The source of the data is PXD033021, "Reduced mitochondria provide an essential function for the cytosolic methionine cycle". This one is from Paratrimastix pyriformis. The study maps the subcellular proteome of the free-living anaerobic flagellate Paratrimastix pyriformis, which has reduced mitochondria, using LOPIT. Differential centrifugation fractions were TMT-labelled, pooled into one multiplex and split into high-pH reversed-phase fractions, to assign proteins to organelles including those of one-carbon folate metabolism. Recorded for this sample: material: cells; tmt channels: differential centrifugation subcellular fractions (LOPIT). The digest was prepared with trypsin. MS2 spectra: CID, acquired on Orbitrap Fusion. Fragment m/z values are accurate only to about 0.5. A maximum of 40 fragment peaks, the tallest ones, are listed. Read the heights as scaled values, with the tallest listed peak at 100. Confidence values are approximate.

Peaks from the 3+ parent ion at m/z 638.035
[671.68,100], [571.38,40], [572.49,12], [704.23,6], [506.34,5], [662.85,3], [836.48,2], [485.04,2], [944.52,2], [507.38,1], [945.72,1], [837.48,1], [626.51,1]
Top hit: (tmt)-LLDPSGRPILDLMSR - 60%
Precursor neutral mass: 1911.083 Da
Assigned peaks: 671.68 y(12)²⁺ | 571.38 b(3) | 572.49 b(3) M+1 | 704.23 b(11)²⁺ | 506.34 y(4) | 944.52 y(8) | 507.38 y(4) M+1